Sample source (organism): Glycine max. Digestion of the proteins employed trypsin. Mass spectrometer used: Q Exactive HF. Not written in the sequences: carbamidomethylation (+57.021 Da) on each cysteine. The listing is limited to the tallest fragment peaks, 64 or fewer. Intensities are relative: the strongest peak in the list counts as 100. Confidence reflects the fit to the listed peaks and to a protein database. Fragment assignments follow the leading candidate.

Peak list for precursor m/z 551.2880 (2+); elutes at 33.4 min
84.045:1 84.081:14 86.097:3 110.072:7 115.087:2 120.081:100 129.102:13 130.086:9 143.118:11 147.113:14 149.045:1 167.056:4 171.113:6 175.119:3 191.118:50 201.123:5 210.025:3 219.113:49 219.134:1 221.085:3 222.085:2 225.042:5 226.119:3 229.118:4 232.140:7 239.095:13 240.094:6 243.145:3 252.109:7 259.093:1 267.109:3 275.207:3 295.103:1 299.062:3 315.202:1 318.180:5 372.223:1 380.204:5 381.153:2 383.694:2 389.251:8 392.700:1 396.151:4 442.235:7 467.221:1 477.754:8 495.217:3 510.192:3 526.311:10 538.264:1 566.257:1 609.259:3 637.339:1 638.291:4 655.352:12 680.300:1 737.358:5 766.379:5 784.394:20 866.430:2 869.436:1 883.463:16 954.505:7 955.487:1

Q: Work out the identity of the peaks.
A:
147.113  y1+
275.207  y2+
389.251  y3+
526.311  y4+
655.352  y5+
784.394  y6+
392.700  y6++
883.463  y7+
442.235  y7++
954.505  y8+
477.754  y8++
219.113  b2+
318.180  b3+
129.102  y1-H2O+
130.086  y1-NH3+
372.223  y3-NH3+
637.339  y5-H2O+
766.379  y6-H2O+
383.694  y6-H2O++
866.430  y7-NH3+
191.118  a2+
143.118  AV-CO internal
171.113  AV internal
201.123  VE-CO internal
229.118  VE internal
243.145  NK internal
252.109  HN internal
259.093  EE internal
267.109  EH internal
380.204  HNK internal
381.153  EHN internal
396.151  EEH internal
495.217  VEEH internal
510.192  EEHN internal
84.045  imm(E-H2O)
84.081  imm(K-NH3)
110.072  imm(H)
120.081  imm(F)

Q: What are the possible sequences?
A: FAVEEHNKK
Estimated probability: 0.99

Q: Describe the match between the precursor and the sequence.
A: theoretical_mz=551.2880; error=0.0 ppm.